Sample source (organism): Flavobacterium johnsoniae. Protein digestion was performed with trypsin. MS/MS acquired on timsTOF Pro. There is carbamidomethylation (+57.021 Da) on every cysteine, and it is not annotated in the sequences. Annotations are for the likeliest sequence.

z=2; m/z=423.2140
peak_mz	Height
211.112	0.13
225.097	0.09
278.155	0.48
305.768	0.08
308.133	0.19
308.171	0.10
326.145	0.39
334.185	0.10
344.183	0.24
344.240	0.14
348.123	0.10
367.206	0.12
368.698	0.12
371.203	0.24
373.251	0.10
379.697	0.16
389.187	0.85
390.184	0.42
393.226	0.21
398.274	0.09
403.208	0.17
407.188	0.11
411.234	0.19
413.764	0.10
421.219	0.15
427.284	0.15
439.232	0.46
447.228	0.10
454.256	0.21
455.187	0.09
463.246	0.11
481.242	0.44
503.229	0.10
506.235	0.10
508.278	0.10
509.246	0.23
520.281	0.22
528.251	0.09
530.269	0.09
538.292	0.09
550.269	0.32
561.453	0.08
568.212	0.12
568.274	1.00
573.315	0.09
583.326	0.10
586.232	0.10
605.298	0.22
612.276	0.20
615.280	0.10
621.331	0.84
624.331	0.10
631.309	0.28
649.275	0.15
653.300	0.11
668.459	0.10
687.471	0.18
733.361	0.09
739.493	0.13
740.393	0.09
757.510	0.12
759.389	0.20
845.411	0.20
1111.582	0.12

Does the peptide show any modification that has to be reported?
No modifications to list.

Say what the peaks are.
278.155: y_2 +MK
407.188: y_3 +E
520.281: y_4 +L
621.331: y_5 +T
379.697: y_6^2 +H
225.097: b_2 +SH
326.145: b_3 +T
439.232: b_4 +L
568.274: b_5 +E
389.187: y_3-H2O
308.133: b_3-H2O
421.219: b_4-H2O
211.112: b_4-H2O^2
550.269: b_5-H2O
411.234: a_4
344.183: int. TLE
481.242: int. HTLE

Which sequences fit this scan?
{"SHTLEMK": "99%"}

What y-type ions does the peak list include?
y2, y3, y4, y5 and y6.

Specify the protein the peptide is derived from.
UvrABC system protein C (uvrC, A5FM03), residues 283 to 289.

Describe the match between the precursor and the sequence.
Calculated m/z: 423.2129; error: +2.6 ppm.

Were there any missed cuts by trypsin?
No, none.